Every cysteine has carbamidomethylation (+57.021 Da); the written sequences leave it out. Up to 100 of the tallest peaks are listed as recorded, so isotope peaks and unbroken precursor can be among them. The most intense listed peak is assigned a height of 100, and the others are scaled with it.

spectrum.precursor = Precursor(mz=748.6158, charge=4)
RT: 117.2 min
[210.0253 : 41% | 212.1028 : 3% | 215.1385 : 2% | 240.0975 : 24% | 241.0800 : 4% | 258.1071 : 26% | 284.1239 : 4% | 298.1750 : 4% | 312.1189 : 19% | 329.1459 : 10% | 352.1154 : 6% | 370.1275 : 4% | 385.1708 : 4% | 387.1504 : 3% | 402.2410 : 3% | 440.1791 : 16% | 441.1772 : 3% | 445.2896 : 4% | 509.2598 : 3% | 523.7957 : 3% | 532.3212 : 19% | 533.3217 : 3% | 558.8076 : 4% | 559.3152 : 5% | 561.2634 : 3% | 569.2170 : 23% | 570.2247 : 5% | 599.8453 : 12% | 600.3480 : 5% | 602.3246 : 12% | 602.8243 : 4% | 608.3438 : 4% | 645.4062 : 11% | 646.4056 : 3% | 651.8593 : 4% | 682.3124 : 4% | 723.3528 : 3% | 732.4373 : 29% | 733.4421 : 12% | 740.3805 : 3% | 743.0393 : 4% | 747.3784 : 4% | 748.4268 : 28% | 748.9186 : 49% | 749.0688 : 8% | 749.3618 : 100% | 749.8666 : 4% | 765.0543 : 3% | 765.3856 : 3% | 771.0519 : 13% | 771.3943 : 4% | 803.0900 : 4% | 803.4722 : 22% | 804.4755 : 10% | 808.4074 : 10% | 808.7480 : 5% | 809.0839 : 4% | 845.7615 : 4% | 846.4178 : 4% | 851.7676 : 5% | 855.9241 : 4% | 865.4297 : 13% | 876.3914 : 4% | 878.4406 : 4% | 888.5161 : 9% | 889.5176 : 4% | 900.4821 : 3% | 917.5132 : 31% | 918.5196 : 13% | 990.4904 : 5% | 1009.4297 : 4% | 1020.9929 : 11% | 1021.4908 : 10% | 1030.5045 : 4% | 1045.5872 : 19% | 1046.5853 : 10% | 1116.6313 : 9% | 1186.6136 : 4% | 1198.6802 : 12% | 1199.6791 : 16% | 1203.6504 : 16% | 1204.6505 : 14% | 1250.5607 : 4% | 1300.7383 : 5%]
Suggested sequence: (-17.03)-QAEQELADAHEQLNEVSAQNASISAAKR - almost certain, 99%
Modified residues: cyclisation to pyroglutamate on the N-terminus; Formula: C123H199N39O48; Theoretical neutral mass: 2990.4330 Da; Precursor error: +0.4 ppm; Explained intensity: 47%; Bond coverage: 14 of 27; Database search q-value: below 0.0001
Annotation: 240.0975 is int. EQ-H2O, 258.1071 is int. EQ, 284.1239 is a3, 312.1189 is b3, 329.1459 is int. AEQ, 387.1504 is int. EQE, 402.2410 is y8^2, 440.1791 is b4, 445.2896 is y4, 532.3212 is y5, 533.3217 is y5+i, 558.8076 is y11^2, 569.2170 is b5, 570.2247 is b5+i, 602.3246 is y12^2, 602.8243 is y12^2+i, 645.4062 is y6, 646.4056 is y6+i, 651.8593 is y13^2, 682.3124 is b6, 732.4373 is y7, 733.4421 is y7+i, 803.4722 is y8, 804.4755 is y8+i, 808.4074 is y23^3, 808.7480 is y23^3+i, 809.0839 is y23^3+2i, 900.4821 is y9-NH3, 917.5132 is y9, 918.5196 is y9+i, 1045.5872 is y10, 1046.5853 is y10+i, 1116.6313 is y11, 1186.6136 is y12-NH3, 1203.6504 is y12, 1204.6505 is y12+i
Probable second peptide in the scan: VPTPNVSVVDLTVR/2 at m/z 748.43, with 298.1750 is b3, 608.3438 is b6, 888.5161 is y8, 1198.6802 is y11

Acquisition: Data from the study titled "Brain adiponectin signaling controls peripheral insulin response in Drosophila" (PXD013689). The sample material stems from Drosophila melanogaster. The sample: material: whole larvae lysate; extract: anti-Myc immunoprecipitation. Proteins were proteolysed with trypsin. Spectrometer: Q Exactive.